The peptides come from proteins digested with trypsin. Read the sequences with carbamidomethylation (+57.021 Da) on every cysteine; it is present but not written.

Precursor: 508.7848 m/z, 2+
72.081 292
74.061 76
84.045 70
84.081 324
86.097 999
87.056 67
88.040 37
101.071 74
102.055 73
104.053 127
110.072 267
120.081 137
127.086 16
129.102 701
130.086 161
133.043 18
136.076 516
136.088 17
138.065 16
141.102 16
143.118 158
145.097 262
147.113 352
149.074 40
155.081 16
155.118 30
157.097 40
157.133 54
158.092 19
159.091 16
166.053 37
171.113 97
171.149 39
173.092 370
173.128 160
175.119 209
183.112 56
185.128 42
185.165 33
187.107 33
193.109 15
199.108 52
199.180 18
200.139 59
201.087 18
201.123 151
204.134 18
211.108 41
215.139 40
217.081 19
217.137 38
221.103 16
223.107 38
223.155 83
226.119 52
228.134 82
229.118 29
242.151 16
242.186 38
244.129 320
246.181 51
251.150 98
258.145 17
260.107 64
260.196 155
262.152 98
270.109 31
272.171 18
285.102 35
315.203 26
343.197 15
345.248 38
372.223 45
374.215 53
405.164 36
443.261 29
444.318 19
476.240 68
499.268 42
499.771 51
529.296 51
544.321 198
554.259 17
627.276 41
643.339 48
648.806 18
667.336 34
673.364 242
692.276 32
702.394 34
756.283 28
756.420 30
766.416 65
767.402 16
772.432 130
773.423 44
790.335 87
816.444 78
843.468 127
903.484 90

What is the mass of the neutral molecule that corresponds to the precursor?
Mass (neutral) 1015.555 Da, computed as (m/z − 1.00728) × 2.

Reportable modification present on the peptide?
No, none to report.

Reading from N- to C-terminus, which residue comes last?
Lysine (K)

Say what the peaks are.
147.11 = y_1 +K, 246.18 = y_2 +V, 345.25 = y_3 +V, 444.32 = y_4 +V, 816.44 = y_7 +NEE, 903.48 = y_8 +S, 201.12 = b_2 +LS, 129.10 = y_1-H2O, 130.09 = y_1-NH3, 183.11 = b_2-H2O, 173.13 = a_2, 72.08 = immonium V, 84.05 = immonium E-H2O, 84.08 = immonium K-NH3, 86.10 = immonium L/I, 87.06 = immonium N, 102.06 = immonium E

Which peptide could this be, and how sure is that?
LSNEEVVVK 99%